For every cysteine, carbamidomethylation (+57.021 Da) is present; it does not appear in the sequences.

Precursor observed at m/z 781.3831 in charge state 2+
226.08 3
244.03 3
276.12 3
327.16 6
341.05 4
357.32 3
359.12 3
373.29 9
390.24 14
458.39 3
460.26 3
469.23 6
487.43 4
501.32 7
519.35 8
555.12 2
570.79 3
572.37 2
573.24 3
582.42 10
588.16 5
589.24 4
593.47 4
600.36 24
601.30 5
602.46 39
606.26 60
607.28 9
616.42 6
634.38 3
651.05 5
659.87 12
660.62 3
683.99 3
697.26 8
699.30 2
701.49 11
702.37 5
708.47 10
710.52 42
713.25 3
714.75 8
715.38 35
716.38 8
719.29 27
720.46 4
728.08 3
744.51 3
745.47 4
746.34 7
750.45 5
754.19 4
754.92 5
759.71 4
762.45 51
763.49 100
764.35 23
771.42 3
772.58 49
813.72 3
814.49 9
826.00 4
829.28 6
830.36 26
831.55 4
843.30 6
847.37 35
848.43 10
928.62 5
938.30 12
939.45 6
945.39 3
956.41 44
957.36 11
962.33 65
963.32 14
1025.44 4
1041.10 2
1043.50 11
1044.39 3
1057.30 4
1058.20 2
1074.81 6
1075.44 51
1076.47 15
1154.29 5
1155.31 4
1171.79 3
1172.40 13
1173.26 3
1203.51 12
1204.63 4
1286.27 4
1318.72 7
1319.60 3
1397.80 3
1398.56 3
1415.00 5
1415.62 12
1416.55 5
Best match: AATDKLDQISENEK - confident, 99%
Formula: C64H108N18O27
Monoisotopic mass: 1560.7631 Da
Precursor mass error: -7.3 ppm
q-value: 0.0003
Protein: UTP--glucose-1-phosphate uridylyltransferase (Os09g0553200, A0A8J8Y9S8)
Location: 14-27
Protein's organism: Oryza sativa
Observed mass: 1560.752 Da
Interpreted peaks: {"y8": 962.33, "y5": 606.26, "y9": 1075.44, "precursor-H2O++": 772.58, "b9": 956.41, "y12++": 710.52, "y10++": 602.46, "b7": 715.38, "y7": 847.37, "y6": 719.29, "y7-NH3": 830.36, "b6": 600.36, "y9 isotope": 1076.47, "y8 isotope": 963.32, "y3": 390.24, "b11": 1172.40, "y10": 1203.51, "y11++": 659.87, "b9-H2O": 938.30, "b13": 1415.62, "b9 isotope": 957.36, "y12-H2O++": 701.49, "b10": 1043.50, "b13++": 708.47, "y7 isotope": 848.43, "y5 isotope": 607.28, "b7-H2O": 697.26, "b7 isotope": 716.38, "b8": 843.30, "b5-H2O": 469.23, "y7-H2O": 829.28, "y5-H2O": 588.16, "b6 isotope": 601.30, "b13 isotope": 1416.55, "b4-H2O": 341.05, "y10 isotope": 1204.63, "y6 isotope": 720.46, "y7-NH3 isotope": 831.55, "b10-H2O": 1025.44, "b10 isotope": 1044.39, "b3-H2O": 226.08, "b3": 244.03, "y8-NH3": 945.39, "y2": 276.12, "b4": 359.12, "b11 isotope": 1173.26, "a6": 572.37}

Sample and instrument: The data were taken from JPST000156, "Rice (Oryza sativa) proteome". The sample comes from Oryza sativa. Sample conditions: material: undifferentiated cultured cells; extract: tryptic digest; fraction: IEF fraction 1. Cleavage enzyme: trypsin. The experiment used LTQ Orbitrap as its mass spectrometer. Low-resolution MS/MS; allow 0.5 m/z on fragment masses.